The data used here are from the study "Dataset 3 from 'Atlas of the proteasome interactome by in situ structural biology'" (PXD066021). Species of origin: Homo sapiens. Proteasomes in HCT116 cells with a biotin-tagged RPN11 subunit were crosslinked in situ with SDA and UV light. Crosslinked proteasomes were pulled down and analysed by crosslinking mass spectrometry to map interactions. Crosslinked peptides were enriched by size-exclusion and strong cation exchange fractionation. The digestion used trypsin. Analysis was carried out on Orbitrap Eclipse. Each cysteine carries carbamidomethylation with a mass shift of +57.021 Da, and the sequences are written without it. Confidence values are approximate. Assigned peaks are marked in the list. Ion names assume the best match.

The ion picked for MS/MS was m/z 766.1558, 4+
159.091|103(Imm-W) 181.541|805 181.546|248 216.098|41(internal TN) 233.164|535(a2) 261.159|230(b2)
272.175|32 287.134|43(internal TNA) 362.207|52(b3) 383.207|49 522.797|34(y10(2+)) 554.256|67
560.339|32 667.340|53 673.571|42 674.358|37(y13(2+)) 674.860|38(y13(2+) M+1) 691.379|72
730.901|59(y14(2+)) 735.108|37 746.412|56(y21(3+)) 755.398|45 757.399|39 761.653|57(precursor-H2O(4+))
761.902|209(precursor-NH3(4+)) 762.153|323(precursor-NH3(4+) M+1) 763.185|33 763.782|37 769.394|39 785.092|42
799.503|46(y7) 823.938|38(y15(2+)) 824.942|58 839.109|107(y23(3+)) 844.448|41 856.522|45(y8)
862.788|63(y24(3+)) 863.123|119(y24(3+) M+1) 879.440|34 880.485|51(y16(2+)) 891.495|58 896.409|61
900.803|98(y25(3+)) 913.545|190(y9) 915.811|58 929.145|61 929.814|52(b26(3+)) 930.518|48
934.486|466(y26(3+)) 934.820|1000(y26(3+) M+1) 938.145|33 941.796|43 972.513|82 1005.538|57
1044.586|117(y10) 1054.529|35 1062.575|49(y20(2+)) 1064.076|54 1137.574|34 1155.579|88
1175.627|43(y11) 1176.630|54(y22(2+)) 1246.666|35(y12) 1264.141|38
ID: FLTNAYDIGHAVIWITAMMGGPSKLVQK, secure, 99%
Modifications: none; Molecular formula: C141H221N35O37S2; Mass error: +0.4 ppm; Matched intensity: 63%; Bond coverage: 18 of 27; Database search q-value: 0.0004; Source protein: Proteasome activator complex subunit 4 (PSME4, Q14997); Protein's organism: Homo sapiens